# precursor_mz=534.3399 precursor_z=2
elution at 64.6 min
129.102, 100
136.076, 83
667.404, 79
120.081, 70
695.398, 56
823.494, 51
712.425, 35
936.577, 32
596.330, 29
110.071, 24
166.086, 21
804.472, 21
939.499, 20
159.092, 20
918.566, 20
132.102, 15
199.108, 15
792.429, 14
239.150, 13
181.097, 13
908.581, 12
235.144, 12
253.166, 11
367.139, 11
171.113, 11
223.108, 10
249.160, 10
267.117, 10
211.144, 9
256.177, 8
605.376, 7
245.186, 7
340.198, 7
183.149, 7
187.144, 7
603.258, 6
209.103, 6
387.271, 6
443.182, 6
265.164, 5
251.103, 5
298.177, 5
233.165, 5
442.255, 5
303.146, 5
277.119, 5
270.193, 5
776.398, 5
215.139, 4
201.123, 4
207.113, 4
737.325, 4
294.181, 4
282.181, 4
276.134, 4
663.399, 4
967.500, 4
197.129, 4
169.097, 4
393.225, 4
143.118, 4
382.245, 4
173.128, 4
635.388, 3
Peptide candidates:
1. VRWPGVKLL, 99%
PTMs: none
Monoisotopic mass: 1066.6651 Da
Error: +0.1 ppm
Matched intensity: 35%
Cleavages seen: 6 of 8
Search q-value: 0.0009
From protein: General vesicular transport factor p115 (USO1, O60763)
Residues: 138-146
Protein's organism: Homo sapiens
Precursor neutral mass: 1066.665 Da
Fragment ions: y1 +L at 132.102; y2 +L at 245.186; b2 +VR at 256.177; b3 +W at 442.255; b5 +PG at 596.330; b6 +V at 695.398; b7 +K at 823.494; b8 +L at 936.577; b2-NH3 at 239.150; b8-H2O at 918.566; a6 at 667.404; a8 at 908.581; int. PGVK at 382.245; immonium W at 159.092

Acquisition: Sample organism: Homo sapiens. Recorded for this sample: material: lung tumor tissue; clinical group: non-small cell lung carcinoma; extract: MHC class I immunoprecipitation (W6/32), eluted peptides. The peptides under study were measured in the absence of a protease digestion step. The spectra were recorded on orbitrap.